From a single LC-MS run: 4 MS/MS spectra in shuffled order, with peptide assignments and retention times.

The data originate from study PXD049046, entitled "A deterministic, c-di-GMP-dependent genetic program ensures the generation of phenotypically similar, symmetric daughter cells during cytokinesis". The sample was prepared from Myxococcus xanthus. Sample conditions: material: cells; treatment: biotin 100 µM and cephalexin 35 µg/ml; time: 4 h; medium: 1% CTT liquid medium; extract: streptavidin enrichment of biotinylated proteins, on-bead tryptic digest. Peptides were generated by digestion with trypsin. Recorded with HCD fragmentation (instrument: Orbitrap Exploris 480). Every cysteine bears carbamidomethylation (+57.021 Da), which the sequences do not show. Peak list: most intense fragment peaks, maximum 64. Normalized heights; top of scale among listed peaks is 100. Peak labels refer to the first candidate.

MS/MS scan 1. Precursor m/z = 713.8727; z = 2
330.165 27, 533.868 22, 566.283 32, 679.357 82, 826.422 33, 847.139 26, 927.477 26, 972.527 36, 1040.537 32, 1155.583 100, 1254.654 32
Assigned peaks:
566.283 → b5
679.357 → b6
826.422 → b7
927.477 → b8
1040.537 → b9
1155.583 → b10
1254.654 → b11
330.165 → int TLD
Candidates, best first:
1) APNPWLFTLDVPG (0.98)
tR = 40.2 min

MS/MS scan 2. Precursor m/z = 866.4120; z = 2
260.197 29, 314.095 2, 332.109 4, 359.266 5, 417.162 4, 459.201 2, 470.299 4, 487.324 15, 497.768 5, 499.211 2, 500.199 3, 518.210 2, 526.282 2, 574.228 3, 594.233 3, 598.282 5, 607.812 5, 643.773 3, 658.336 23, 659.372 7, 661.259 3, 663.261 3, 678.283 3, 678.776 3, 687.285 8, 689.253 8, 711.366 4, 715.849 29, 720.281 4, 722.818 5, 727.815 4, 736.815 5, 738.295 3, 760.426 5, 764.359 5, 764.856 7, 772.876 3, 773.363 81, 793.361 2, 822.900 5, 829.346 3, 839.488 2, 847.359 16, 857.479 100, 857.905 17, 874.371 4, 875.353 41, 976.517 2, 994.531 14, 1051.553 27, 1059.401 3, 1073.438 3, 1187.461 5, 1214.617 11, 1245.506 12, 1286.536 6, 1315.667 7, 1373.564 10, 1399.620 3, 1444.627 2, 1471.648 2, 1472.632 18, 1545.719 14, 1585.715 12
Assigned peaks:
260.197 → y2
359.266 → y3
487.324 → y4
659.372 → y6
760.426 → y7
857.479 → y8
994.531 → y9
497.768 → y9++
1051.553 → y10
526.282 → y10++
1214.617 → y11
607.812 → y11++
1315.667 → y12
658.336 → y12++
715.849 → y13++
1545.719 → y14
773.363 → y14++
822.900 → y15++
417.162 → b4
518.210 → b5
738.295 → b7
875.353 → b8
1245.506 → b12
1373.564 → b13
687.285 → b13++
1472.632 → b14
736.815 → b14++
1585.715 → b15
793.361 → b15++
470.299 → y4-NH3
976.517 → y9-H2O
764.359 → y14-H2O++
764.856 → y14-NH3++
500.199 → b5-H2O
663.261 → b6-H2O
720.281 → b7-H2O
678.283 → b13-H2O++
678.776 → b13-NH3++
727.815 → b14-H2O++
847.359 → a8
1444.627 → a14
857.905 → precursor-NH3++
332.109 → int N[Deamidated]DT
459.201 → int TYGH
598.282 → int PTGDQV
Candidates, best first:
1) SVN[Deamidated]DTYGHPTGDQVLK (0.99)
tR = 13.9 min

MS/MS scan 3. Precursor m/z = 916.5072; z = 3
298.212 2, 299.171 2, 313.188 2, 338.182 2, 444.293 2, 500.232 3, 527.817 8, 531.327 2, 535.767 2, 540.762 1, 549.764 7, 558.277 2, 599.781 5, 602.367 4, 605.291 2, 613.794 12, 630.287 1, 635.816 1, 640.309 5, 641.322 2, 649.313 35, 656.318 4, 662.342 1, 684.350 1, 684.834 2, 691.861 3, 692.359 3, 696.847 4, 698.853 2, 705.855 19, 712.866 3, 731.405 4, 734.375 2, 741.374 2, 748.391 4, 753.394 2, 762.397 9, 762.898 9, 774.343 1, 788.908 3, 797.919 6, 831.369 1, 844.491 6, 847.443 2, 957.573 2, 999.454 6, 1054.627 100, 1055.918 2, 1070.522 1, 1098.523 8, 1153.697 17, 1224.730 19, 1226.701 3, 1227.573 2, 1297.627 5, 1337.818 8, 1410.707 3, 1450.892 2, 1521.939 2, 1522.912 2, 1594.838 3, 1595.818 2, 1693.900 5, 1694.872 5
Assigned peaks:
444.293 → y4
531.327 → y5
602.367 → y6
731.405 → y7
844.491 → y8
957.573 → y9
1054.627 → y10
527.817 → y10++
1153.697 → y11
1224.730 → y12
1337.818 → y13
1450.892 → y14
1521.939 → y15
338.182 → b3
630.287 → b5
774.343 → b7
831.369 → b8
999.454 → b10
500.232 → b10++
1098.523 → b11
549.764 → b11++
613.794 → b12++
1297.627 → b13
649.313 → b13++
1410.707 → b14
705.855 → b14++
762.397 → b15++
1594.838 → b16
797.919 → b16++
1693.900 → b17
847.443 → b17++
540.762 → b11-H2O++
640.309 → b13-H2O++
696.847 → b14-H2O++
753.394 → b15-H2O++
788.908 → b16-H2O++
1070.522 → a11
298.212 → int ALL
299.171 → int AVQ
313.188 → int QAL
762.898 → b15++ isotope
Candidates, best first:
1) VTHYEGSGPAVQALLAVPILEASGLVR (0.99)
tR = 43.5 min

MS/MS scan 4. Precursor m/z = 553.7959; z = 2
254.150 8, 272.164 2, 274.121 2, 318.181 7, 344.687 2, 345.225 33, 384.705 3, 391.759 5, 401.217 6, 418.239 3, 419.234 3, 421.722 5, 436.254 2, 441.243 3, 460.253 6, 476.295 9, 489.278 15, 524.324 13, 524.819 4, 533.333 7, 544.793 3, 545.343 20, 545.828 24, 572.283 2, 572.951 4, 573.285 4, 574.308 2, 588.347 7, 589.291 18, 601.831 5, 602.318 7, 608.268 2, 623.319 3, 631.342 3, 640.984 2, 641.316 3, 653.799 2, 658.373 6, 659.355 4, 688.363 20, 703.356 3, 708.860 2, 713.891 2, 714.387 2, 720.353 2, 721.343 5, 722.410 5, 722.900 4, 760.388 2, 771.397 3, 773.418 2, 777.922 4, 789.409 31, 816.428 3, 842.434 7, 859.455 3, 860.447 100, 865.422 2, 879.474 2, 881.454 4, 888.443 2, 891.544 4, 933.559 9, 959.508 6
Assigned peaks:
345.225 → y3
460.253 → y4
589.291 → y5
688.363 → y6
344.687 → y6++
789.409 → y7
860.447 → y8
959.508 → y9
318.181 → b3
419.234 → b4
771.397 → y7-H2O
842.434 → y8-H2O
421.722 → y8-H2O++
401.217 → b4-H2O
544.793 → precursor-H2O++
Candidates, best first:
1) FVATVEDVRA (0.99)
tR = 18.6 min